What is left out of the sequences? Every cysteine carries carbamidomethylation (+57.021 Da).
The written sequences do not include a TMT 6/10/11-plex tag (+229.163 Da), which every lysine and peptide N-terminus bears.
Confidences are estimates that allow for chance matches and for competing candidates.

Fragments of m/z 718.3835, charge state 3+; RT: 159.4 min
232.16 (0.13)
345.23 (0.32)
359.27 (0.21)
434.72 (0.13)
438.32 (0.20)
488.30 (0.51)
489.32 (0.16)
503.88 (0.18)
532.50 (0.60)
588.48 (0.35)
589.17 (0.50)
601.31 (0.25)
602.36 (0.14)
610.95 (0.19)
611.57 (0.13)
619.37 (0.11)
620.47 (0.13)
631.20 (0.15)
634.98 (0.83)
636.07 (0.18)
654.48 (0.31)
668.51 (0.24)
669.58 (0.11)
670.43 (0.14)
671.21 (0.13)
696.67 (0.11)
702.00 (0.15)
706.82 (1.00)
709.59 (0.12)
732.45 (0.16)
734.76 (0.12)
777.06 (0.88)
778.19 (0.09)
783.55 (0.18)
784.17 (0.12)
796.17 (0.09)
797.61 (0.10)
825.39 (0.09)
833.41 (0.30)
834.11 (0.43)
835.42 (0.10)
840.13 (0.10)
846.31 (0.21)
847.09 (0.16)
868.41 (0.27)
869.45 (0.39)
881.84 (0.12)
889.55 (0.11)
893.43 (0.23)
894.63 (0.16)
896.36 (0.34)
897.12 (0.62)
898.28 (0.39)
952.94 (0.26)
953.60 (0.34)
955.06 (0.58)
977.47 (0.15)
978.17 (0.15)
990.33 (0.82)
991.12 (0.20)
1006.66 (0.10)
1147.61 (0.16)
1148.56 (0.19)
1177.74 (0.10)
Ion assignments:
359.27  y3
488.30  y4
601.31  y5
732.45  y6
846.31  y7
977.47  y8
1147.61  y10
893.43  b6
1006.66  b7
532.50  b8²⁺
654.48  b10²⁺
777.06  b12²⁺
833.41  b13²⁺
990.33  b16²⁺
589.17  b9²⁺ or b3-NH3
894.63  b6 M+1
Peptide call: TM[Oxidation]QTSVLGIMNMLELAR, almost certain, 99%
Molecular formula: C88[13C]4H162N23[15N]O28S3; Calculated mass: 2152.1257 Da; Mass error: +1.4 ppm; Explained intensity: 34%; Bond coverage: 10 of 16; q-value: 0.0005; Protein match: UDP-glucuronic acid decarboxylase 1 (PAPYR_10609, A0ABQ8U5L2); Organism: Paratrimastix pyriformis

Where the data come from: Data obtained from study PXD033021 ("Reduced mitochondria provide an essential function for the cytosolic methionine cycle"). Biological source: Paratrimastix pyriformis. Sample details: material: cells; tmt channels: differential centrifugation subcellular fractions (LOPIT). Digestion of the proteins employed trypsin. Fragmentation was carried out by CID, with Orbitrap Fusion as the instrument. The fragment scans are low resolution (about ±0.5 m/z).